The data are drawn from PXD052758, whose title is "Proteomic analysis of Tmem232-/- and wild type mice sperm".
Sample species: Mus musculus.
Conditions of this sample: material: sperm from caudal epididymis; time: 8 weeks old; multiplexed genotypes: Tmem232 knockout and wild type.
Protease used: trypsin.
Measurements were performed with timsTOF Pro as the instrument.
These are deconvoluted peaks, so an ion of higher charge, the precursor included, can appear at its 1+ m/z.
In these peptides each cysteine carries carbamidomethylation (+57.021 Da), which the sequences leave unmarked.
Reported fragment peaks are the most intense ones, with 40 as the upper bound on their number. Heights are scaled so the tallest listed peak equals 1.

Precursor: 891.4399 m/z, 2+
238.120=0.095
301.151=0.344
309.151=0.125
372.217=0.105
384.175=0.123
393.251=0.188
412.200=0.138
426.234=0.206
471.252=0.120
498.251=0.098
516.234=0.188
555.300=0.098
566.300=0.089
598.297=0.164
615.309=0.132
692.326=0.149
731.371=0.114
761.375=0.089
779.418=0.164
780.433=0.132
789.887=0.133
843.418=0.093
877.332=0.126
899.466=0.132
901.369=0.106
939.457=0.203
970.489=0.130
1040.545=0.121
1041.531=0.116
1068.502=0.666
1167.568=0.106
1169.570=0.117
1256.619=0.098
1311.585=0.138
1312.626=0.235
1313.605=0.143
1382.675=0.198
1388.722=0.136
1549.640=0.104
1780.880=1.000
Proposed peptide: VSNVAGSVECSADLFVK
How sure: 99%
Alternative assignments: none
Mods: only the fixed ones; Precursor error: -0.7 ppm; Explained intensity: 34%; Cleavages seen: 8 of 16; Observed mass: 1780.865 Da; Residues the ladder does not order: V1-N3, G6-S7, S11-L14, F15-K17
Peaks accounted for:
301.151 b3
393.251 y3
471.252 b5
615.309 b7
779.418 y7
789.887 y15-NH3 2+
843.418 b9
939.457 y8
1068.502 y9
1167.568 y10
1382.675 y13